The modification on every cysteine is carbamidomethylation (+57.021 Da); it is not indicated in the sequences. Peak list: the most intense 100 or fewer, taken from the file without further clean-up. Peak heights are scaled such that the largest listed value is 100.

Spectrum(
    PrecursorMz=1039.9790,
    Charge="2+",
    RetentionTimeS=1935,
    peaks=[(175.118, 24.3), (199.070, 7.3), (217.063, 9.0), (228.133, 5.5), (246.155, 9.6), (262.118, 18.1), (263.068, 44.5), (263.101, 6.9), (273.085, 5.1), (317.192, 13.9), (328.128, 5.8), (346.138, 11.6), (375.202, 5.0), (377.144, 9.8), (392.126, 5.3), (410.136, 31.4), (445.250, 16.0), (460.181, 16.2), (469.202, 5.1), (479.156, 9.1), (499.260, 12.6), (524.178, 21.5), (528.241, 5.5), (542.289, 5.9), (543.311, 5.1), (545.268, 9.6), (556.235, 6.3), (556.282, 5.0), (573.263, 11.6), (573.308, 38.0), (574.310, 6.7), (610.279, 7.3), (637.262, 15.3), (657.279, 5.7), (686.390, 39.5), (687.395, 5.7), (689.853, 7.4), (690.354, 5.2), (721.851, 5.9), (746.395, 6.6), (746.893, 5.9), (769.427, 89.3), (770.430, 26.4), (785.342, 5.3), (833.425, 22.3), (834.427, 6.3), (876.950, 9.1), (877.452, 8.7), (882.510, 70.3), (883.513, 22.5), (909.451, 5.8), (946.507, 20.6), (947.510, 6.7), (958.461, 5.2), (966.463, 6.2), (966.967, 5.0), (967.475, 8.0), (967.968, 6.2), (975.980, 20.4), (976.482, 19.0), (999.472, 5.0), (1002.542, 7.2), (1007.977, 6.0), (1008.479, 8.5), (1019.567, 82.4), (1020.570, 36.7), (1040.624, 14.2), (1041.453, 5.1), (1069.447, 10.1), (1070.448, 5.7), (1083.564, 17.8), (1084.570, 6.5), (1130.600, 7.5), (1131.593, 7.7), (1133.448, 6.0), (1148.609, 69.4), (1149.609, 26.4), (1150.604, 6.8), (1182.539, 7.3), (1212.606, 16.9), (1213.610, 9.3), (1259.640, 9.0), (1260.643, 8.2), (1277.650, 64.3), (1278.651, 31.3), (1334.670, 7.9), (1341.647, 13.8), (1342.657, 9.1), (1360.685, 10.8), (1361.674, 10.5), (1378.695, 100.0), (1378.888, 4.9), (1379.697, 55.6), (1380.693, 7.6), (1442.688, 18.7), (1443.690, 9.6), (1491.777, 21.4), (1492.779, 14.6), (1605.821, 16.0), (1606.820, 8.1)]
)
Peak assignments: y1 +R = 175.118, y2 +A = 246.155, y3 +A = 317.192, y4 +Q = 445.250, y5 +Q = 573.308, y6 +I = 686.390, y7 +M[Oxidation] = 833.425, y8 +L = 946.507, y9 +H = 1083.564, y9++ = 542.289, y10 +E = 1212.606, y11 +E = 1341.647, y12 +T = 1442.688, y12++ = 721.851, y16++ = 966.463, b2 +M[Oxidation]D = 263.068, b3 +F = 410.136, b4 +N = 524.178, b5 +L = 637.262, b9 = 1133.448, y5-NH3 = 556.282, y7-CH4SO = 769.427, y8-CH4SO = 882.510, y9-CH4SO = 1019.567, y10-CH4SO = 1148.609, y11-CH4SO = 1277.650, y12-CH4SO = 1378.695, y12-CH4SO++ = 689.853, y13-CH4SO = 1491.777, y14-CH4SO = 1605.821, b2-CH4SO = 199.070, b3-CH4SO = 346.138, b3-H2O = 392.126, b4-CH4SO = 460.181, b5-CH4SO = 573.263, b9-CH4SO = 1069.447, b10-CH4SO = 1182.539, precursor-CH4SO++ = 1007.977, internal FNL = 375.202, internal DFN = 377.144, y5 M+1 = 574.310, y6 M+1 = 687.395, y12-CH4SO++ M+1 = 690.354, y7-CH4SO M+1 = 770.430, y7 M+1 = 834.427, y8-CH4SO M+1 = 883.513, y8 M+1 = 947.510, y16++ M+1 = 966.967, y16++ M+2 = 967.475, y16++ M+3 = 967.968, precursor-CH4SO++ M+1 = 1008.479, y9-CH4SO M+1 = 1020.570, b9-CH4SO M+1 = 1070.448, y9 M+1 = 1084.570, y10-CH4SO M+1 = 1149.609, y10-CH4SO M+2 = 1150.604, y10 M+1 = 1213.610, y11-CH4SO M+1 = 1278.651, y11 M+1 = 1342.657, y12-CH4SO M+1 = 1379.697, y12-CH4SO M+2 = 1380.693, y12 M+1 = 1443.690, y13-CH4SO M+1 = 1492.779, y14-CH4SO M+1 = 1606.820
Interpretation: M[Oxidation]DFNLTEEHLM[Oxidation]IQQAAR [99%]
Chemical formula: C87H139N25O30S2
Bonds covered: 16 of 16
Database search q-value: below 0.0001
Protein match: Cyclohex-1-ene-1-carbonyl-CoA dehydrogenase (Fjoh_0455, A5FMS2)
Location: 1-17
Species: Flavobacterium johnsoniae
Residues whose order the peaks leave open: none

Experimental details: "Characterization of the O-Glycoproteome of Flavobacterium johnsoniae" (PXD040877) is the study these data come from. This sample is of Flavobacterium johnsoniae UW101 origin. Experimental condition: strain: UW101; material: soluble fraction; extract: SDS-PAGE gel bands, trypsin digest. Enzymatic digestion was performed using trypsin. Acquisition was done on Orbitrap Fusion Lumos.